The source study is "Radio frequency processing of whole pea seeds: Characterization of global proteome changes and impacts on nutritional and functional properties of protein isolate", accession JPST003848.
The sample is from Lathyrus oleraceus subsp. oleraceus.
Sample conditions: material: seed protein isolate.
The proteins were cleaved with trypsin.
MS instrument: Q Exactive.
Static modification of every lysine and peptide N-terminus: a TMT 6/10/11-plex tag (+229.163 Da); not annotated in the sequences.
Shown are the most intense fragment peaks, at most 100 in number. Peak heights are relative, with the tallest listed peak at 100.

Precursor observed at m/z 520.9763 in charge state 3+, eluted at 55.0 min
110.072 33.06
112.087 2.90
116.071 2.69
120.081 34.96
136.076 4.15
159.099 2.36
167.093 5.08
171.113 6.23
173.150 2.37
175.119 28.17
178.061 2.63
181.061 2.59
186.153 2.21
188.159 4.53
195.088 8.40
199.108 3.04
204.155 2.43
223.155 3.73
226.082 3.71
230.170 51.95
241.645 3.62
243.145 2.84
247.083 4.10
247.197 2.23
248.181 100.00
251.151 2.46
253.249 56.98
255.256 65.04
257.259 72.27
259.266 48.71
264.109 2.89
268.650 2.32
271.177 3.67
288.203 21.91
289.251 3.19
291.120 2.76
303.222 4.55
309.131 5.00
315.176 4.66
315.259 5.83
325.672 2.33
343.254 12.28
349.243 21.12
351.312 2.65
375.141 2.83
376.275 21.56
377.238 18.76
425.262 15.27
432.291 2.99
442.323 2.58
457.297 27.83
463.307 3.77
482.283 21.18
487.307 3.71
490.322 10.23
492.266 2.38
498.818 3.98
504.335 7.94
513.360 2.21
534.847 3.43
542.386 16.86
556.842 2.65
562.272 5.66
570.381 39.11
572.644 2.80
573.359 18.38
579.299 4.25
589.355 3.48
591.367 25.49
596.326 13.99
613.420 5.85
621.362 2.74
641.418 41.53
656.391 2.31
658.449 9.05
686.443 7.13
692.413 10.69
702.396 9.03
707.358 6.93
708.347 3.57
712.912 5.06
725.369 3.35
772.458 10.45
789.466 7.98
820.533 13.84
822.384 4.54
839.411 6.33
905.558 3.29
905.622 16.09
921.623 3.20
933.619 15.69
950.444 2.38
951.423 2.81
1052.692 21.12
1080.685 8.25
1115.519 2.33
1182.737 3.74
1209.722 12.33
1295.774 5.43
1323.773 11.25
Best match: INLAMPTSQK (almost certain)
Precursor mass error: -2.6 ppm
Intensity explained: 26%
Bond coverage: 9 of 9
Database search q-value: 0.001
Source protein: methylmalonate-semialdehyde dehydrogenase (CoA acylating) (KIW84_072668, A0A9D4VLW2)
Organism: Pisum sativum
Stretches of unproven order: none
Peak assignments: 230.170 (cleaved tag) | 315.259 (a1) | 343.254 (b1) | 376.275 (y1) | 457.297 (b2) | 487.307 (y2-NH3) | 504.335 (y2) | 542.386 (a3) | 570.381 (b3) | 573.359 (y3-H2O) | 591.367 (y3) | 613.420 (a4) | 641.418 (b4) | 692.413 (y4) | 772.458 (b5) | 789.466 (y5)